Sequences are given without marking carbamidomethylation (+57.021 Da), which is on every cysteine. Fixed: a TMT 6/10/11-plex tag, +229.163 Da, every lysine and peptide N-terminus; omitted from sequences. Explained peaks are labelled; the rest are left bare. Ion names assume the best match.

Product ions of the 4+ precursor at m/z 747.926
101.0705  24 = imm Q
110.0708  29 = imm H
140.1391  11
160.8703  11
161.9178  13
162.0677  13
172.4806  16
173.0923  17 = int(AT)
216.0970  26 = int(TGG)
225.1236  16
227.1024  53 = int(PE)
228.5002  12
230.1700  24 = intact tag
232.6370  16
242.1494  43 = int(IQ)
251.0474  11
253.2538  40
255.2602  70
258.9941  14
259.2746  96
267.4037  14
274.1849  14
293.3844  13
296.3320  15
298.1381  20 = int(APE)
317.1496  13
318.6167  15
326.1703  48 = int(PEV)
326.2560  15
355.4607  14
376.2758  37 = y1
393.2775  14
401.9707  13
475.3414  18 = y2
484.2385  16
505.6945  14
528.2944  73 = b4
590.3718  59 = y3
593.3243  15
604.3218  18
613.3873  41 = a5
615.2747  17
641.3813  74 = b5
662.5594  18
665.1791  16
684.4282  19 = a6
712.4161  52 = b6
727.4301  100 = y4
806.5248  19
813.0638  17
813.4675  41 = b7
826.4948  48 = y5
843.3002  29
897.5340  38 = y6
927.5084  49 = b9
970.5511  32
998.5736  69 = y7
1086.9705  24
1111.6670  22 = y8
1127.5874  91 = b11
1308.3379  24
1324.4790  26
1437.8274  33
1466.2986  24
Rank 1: SGPGIATGGAEIQIAPEVLTAVHDVK - 0.99
Modifications: only the fixed ones
Cleavages seen: 14 of 25
Taxon: Mytilus galloprovincialis

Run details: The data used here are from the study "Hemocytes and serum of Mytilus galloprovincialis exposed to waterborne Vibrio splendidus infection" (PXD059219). The origin of the sample is Mytilus galloprovincialis. Experimental condition: run type: fraction series; material: hemocytes; tmt mix: 5 control and 5 Vibrio splendidus infected pools; fraction: high pH fraction 5. The protease used was trypsin. Mass spectrometer used: LTQ Orbitrap Elite.